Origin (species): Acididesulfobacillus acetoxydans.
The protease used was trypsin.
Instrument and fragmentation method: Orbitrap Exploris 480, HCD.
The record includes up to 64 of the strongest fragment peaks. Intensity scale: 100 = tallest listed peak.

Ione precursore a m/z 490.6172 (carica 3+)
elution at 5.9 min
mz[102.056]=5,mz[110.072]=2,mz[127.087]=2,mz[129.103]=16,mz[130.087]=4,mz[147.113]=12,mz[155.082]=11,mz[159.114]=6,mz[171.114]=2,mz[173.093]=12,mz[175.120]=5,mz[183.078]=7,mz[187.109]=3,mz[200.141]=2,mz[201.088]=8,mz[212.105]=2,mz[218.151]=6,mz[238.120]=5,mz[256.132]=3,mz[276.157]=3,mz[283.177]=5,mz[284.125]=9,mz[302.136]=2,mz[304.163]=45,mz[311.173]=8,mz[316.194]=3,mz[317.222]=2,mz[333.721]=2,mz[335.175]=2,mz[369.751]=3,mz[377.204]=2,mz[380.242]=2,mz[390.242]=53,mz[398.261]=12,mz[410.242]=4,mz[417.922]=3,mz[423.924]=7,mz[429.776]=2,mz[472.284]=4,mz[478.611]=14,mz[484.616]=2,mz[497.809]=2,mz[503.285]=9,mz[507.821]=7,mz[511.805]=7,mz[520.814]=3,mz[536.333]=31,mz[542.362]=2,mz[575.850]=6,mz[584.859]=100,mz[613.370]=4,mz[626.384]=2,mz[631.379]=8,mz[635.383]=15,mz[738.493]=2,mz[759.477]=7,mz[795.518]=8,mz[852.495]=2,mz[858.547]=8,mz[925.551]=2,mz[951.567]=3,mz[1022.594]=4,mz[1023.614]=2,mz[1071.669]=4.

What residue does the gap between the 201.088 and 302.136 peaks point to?
The residue mass of threonine (T) is 101.048, which matches the gap of 101.048.

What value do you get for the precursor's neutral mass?
Applying (m/z − 1.00728) × 3 yields 1468.830 Da.

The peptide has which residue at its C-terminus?
It is lysine (K).

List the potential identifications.
EATPGGVVKKGEVAK
Reliability: confident

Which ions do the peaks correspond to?
  102.056 a1
  127.087 PG-28 internal
  129.103 y1-18
  130.087 y1-17
  147.113 y1
  155.082 PG internal
  159.114 y3(2+)
  171.114 VA internal
  173.093 a2
  183.078 b2-18
  200.141 y2-18
  201.088 b2
  212.105 PGG internal
  218.151 y2
  238.120 TPG-18 internal
  256.132 TPG internal
  284.125 b3-18
  302.136 b3
  311.173 PGGV internal
  316.194 y6(2+)
  317.222 y3
  380.242 y7(2+)
  390.242 y12(3+)
  410.242 PGGVV internal
  423.924 y13(3+)
  429.776 y8(2+)
  484.616 p-18(3+)
  503.285 y5
  507.821 y10(2+)
  536.333 y11(2+)
  575.850 y12-18(2+)
  584.859 y12(2+)
  613.370 y6-18
  626.384 y13-18(2+)
  631.379 y6
  635.383 y13(2+)
  759.477 y7
  858.547 y8